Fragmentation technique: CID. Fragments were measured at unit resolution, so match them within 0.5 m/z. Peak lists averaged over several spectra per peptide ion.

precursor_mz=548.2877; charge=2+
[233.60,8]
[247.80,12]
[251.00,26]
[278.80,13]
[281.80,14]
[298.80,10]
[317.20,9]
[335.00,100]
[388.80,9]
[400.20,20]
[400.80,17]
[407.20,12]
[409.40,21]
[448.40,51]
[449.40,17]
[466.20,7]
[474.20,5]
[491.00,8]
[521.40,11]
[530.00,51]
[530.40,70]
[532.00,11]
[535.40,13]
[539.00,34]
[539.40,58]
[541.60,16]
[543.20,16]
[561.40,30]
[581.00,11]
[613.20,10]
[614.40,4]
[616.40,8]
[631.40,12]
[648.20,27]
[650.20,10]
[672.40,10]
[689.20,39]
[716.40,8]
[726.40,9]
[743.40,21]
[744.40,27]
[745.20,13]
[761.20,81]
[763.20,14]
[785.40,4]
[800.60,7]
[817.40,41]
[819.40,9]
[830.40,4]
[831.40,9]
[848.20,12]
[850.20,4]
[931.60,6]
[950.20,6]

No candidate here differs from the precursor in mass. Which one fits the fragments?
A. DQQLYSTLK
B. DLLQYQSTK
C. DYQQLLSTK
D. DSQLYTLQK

Option C. The counts of b and y ions that match are 3 for A, 5 for B, 14 for C and 1 for D.

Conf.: 99%
Peaks accounted for:
a2 251.00
b2 278.80
y3 335.00
b3 407.20
y7^2 409.40
y4 448.40
y4 13C 449.40
y8^2 491.00
parent-H2O^2 539.40
y5-H2O 543.20
y5 561.40
b5 648.20
y6-NH3 672.40
y6 689.20
b6-H2O 743.40
b6 761.20
y7 817.40
b7-H2O 830.40
b7 848.20
b8-H2O 931.60